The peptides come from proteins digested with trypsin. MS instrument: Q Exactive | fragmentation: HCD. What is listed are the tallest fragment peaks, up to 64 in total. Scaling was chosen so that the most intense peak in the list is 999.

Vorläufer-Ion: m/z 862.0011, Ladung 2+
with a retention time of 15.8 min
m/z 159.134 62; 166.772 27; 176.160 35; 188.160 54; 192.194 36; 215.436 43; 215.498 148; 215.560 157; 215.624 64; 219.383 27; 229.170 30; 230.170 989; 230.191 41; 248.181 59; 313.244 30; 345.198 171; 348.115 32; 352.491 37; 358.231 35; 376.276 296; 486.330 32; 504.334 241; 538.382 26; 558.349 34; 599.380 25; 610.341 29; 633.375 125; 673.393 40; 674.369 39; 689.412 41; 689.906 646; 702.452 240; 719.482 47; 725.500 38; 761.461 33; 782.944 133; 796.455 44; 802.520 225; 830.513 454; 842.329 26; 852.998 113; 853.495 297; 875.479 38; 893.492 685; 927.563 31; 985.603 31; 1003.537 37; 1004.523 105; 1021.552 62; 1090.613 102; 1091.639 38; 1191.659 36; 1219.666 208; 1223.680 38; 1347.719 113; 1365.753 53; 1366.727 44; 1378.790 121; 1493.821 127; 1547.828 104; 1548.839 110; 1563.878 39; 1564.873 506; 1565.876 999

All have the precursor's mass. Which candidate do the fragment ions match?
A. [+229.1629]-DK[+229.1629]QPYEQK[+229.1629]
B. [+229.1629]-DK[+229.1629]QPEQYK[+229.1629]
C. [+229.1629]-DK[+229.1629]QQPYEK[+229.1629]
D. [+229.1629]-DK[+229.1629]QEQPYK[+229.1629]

Best fit: A
Series b and y, matched ions: 16 for A, 12 for B, 10 for C and 10 for D.

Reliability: 99%
Interpreted peaks:
230.17  cleaved tag
345.20  b1
376.28  y1
504.33  y2
610.34  b6 2+
633.38  y3
674.37  b7 2+
689.91  y7 2+
702.45  b2
802.52  a3
830.51  b3
853.00  parent-H2O 2+
853.50  parent-NH3 2+
875.48  y5-H2O
893.49  y5
927.56  b4
1003.54  y6-H2O
1004.52  y6-NH3
1021.55  y6
1090.61  b5
1219.67  b6
1347.72  b7
1378.79  y7